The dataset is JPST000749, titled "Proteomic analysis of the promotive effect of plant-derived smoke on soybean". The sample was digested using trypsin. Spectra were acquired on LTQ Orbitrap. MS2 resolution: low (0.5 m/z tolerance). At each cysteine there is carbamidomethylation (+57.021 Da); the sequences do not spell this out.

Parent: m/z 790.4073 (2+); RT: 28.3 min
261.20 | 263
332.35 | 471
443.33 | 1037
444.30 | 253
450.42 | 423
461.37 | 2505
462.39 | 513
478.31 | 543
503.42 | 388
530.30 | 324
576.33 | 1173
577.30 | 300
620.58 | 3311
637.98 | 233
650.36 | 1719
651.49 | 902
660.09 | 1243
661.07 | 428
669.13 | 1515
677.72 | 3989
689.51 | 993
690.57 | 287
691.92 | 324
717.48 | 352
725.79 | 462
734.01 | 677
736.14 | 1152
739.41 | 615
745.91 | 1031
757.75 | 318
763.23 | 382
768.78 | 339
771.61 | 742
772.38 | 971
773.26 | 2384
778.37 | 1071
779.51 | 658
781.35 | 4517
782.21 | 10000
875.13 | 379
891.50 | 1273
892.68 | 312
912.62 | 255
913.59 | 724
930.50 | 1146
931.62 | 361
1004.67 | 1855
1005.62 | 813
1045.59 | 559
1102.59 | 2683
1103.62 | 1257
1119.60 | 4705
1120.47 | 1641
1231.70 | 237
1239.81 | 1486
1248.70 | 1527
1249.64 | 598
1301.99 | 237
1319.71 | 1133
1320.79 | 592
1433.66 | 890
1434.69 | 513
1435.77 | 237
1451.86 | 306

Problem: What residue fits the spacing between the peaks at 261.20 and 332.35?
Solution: The observed gap, 71.15, agrees with the residue mass of alanine (A), 71.04.

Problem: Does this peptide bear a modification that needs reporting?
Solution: No, none.

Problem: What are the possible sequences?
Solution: LLNHGDQILDEANK
Confidence in the match: firm
Close rivals: none in contention

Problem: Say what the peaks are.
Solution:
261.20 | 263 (y2)
332.35 | 471 (y3)
443.33 | 1037 (y4-H2O)
444.30 | 253 (?)
450.42 | 423 (a4)
461.37 | 2505 (y4 or b4-NH3)
462.39 | 513 (?)
478.31 | 543 (b4)
503.42 | 388 (?)
530.30 | 324 (?)
576.33 | 1173 (y5)
577.30 | 300 (y5 iso1)
620.58 | 3311 (y11 2+)
637.98 | 233 (?)
650.36 | 1719 (b6)
651.49 | 902 (b6 iso1)
660.09 | 1243 (?)
661.07 | 428 (?)
669.13 | 1515 (?)
677.72 | 3989 (y12 2+)
689.51 | 993 (y6)
690.57 | 287 (y6 iso1)
691.92 | 324 (?)
717.48 | 352 (?)
725.79 | 462 (?)
734.01 | 677 (y13 2+)
736.14 | 1152 (?)
739.41 | 615 (?)
745.91 | 1031 (?)
757.75 | 318 (?)
763.23 | 382 (?)
768.78 | 339 (?)
771.61 | 742 (?)
772.38 | 971 (?)
773.26 | 2384 (?)
778.37 | 1071 (b7)
779.51 | 658 (b7 iso1)
781.35 | 4517 (precursor-H2O 2+)
782.21 | 10000 (?)
875.13 | 379 (?)
891.50 | 1273 (b8)
892.68 | 312 (b8 iso1)
912.62 | 255 (y8-H2O)
913.59 | 724 (y8-NH3)
930.50 | 1146 (y8)
931.62 | 361 (y8 iso1)
1004.67 | 1855 (b9)
1005.62 | 813 (b9 iso1)
1045.59 | 559 (y9)
1102.59 | 2683 (y10)
1103.62 | 1257 (y10 iso1)
1119.60 | 4705 (b10)
1120.47 | 1641 (b10 iso1)
1231.70 | 237 (b11-NH3)
1239.81 | 1486 (y11)
1248.70 | 1527 (b11)
1249.64 | 598 (b11 iso1)
1301.99 | 237 (?)
1319.71 | 1133 (b12)
1320.79 | 592 (b12 iso1)
1433.66 | 890 (b13)
1434.69 | 513 (b13 iso1)
1435.77 | 237 (?)
1451.86 | 306 (?)